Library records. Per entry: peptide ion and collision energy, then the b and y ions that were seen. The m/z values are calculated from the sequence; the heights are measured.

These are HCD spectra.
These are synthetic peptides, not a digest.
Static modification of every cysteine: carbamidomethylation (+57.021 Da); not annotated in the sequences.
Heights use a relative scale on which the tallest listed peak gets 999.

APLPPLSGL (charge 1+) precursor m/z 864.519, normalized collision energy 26
379.23 60 b4
486.29 20 y5
583.34 999 y6
589.37 70 b6
676.40 110 b7
696.43 60 y7
733.42 30 b8
793.48 20 y8

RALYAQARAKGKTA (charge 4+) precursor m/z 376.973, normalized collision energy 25
191.10 60 y2
228.15 190 b2
288.17 20 b5^2
310.85 40 y9^3
334.53 100 y10^3
341.23 999 b3
366.23 30 y7^2
376.22 40 y4
377.22 230 b10^3
388.89 80 y11^3
401.75 380 y8^2
438.93 40 b12^3
465.78 769 y9^2
472.61 20 b13^3
501.30 989 y10^2
504.29 609 b4
575.33 110 b5
582.83 180 y11^2
802.49 10 y8

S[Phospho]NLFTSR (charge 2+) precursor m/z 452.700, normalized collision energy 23
175.12 20 y1
262.15 70 y2
282.05 80 b2
312.18 40 y5^2
363.20 480 y3
395.13 130 b3
510.27 999 y4
542.20 10 b4
623.35 190 y5
737.39 30 y6

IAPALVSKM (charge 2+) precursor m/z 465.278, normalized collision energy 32
150.06 360 y1
185.13 290 b2
278.15 160 y2
282.18 529 b3
353.22 40 b4
365.19 360 y3
373.22 999 y7^2
408.74 40 y8^2
464.25 240 y4
577.34 390 y5
648.37 350 y6
745.43 370 y7
816.46 80 y8

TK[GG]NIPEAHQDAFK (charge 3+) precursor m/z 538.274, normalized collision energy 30
147.11 180 y1
183.11 20 y3^2
294.18 70 y2
344.19 150 b2
365.22 110 y3
373.19 140 y6^2
408.70 220 y7^2
458.24 120 b3
473.22 40 y8^2
480.25 70 y4
503.26 20 b8^2
521.75 999 y9^2
567.29 30 b9^2
571.32 180 b4
578.29 160 y10^2
608.30 130 y5
624.80 70 b10^2
635.31 190 y11^2
660.32 110 b11^2
733.85 40 b12^2
745.36 120 y6
756.38 80 y12^2
797.42 50 b6
816.40 130 y7
868.45 40 b7
945.44 70 y8
1042.50 400 y9

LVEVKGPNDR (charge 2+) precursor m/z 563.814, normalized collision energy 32
175.12 160 y1
213.16 430 b2
342.20 529 b3
343.68 140 y6^2
393.22 140 y7^2
441.27 80 b4
457.74 230 y8^2
501.24 150 y4
507.27 230 y9^2
558.26 999 y5
626.39 30 b6
686.36 559 y6
785.43 340 y7
914.47 490 y8
952.51 20 b9
1013.54 20 y9

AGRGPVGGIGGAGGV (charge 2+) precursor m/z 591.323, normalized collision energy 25
118.09 260 y1
129.07 20 b2
175.11 330 y2
232.13 639 y3
285.17 130 b3
303.17 260 y4
326.68 10 b8^2
342.19 100 b4
360.19 290 y5
383.22 60 b9^2
411.73 100 b10^2
417.21 869 y6
439.24 20 b5
440.24 529 b11^2
475.76 889 b12^2
504.27 969 b13^2
530.29 120 y7
532.78 979 b14^2
538.31 969 b6
555.80 60 y14^2
587.31 140 y8
595.33 250 b7
644.34 569 y9
652.35 220 b8
743.40 20 y10
765.44 999 b9
822.46 400 b10
840.46 30 y11
879.48 340 b11
897.48 70 y12
950.52 649 b12
1007.54 230 b13
1064.56 160 b14

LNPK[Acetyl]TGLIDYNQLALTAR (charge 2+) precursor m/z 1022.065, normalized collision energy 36
175.12 320 y1
228.13 210 b2
246.16 160 y2
325.19 160 b3
347.20 270 y3
460.29 210 y4
495.29 50 b4
531.32 350 y5
579.31 10 b10^2
596.34 10 b5
636.34 50 b11^2
644.41 200 y6
766.45 40 b7
772.47 170 y7
886.51 280 y8
899.49 50 b16^2
908.50 10 y16^2
1049.57 969 y9
1164.60 999 y10
1277.68 679 y11
1390.77 180 y12
1447.79 629 y13
1548.84 719 y14
1718.94 50 y15
1816.00 30 y16

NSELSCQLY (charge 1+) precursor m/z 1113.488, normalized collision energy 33
182.08 210 y1
202.08 719 b2
331.12 999 b3
423.22 80 y3
444.21 559 b4
531.24 290 b5
691.27 80 b6
819.33 160 b7

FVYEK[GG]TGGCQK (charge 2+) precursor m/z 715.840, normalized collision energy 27
147.11 50 y1
247.14 350 b2
275.17 40 y2
410.21 100 b3
435.20 40 y3
446.72 90 y7^2
492.22 80 y4
511.24 70 y8^2
539.25 70 b4
549.24 290 y5
592.77 999 y9^2
642.31 110 y10^2
650.29 490 y6
781.39 90 b5
882.44 60 b6
892.43 350 y7
939.46 10 b7
1021.47 330 y8
1156.51 30 b9
1184.54 709 y9
1283.60 20 y10
1284.57 20 b10

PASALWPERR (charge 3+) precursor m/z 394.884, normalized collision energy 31
166.11 50 y2^2
169.10 100 b2
175.12 260 y1
256.13 40 b3
279.16 130 y4^2
327.17 40 b4
331.22 150 y2
372.20 110 y5^2
428.74 80 y6^2
440.25 20 b5
464.26 100 y7^2
507.78 599 y8^2
543.30 999 y9^2
557.32 320 y4
743.39 70 y5
856.48 20 y6